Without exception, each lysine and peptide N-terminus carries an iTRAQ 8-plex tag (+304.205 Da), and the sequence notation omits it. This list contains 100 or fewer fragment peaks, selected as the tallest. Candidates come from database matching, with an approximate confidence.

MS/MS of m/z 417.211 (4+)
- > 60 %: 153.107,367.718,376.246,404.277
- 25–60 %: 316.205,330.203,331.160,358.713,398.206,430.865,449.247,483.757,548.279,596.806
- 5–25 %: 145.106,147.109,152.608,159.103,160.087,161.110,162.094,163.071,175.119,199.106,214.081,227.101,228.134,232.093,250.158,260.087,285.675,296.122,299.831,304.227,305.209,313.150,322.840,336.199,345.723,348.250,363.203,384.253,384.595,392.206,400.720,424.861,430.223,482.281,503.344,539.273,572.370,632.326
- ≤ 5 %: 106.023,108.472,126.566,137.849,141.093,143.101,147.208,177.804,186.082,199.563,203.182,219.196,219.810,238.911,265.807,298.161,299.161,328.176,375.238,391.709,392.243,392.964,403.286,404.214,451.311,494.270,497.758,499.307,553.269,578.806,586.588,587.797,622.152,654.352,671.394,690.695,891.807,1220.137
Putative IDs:
- APES[Phospho]PETAPARR	almost certain
Mods: phosphorylation on S4
Molecular formula: C60[13C]7H113N21[15N]O25P
Bond coverage: 7 of 11
Source protein: Man1/Src1 C-terminal domain-containing protein (PTTT1_LOCUS20516, A0A8J9X693)
Neutral mass: 1664.815 Da
Residues the ladder does not order: P2-S4, P9-R11
Peak annotations:
175.12 y1
499.31 y4
250.16 y4 2+
285.68 y5 2+
671.39 y6
336.20 y6 2+
400.72 y7 2+
449.25 y8 2+
299.83 y8 3+
430.87 y11 3+
376.25 b1
482.28 y4-NH3
654.35 y6-NH3
391.71 y7-H2O 2+
392.21 y7-NH3 2+
483.76 y9-H3PO4 2+
548.28 y10-H3PO4 2+
596.81 y11-H3PO4 2+
348.25 a1
305.21 intact tag

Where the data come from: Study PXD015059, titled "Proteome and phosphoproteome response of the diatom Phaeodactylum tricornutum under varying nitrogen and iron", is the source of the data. The sample originates from Phaeodactylum tricornutum. Sample details: material: cells. Proteins were proteolysed with trypsin. The mass spectrometer used for acquisition was LTQ Orbitrap Velos.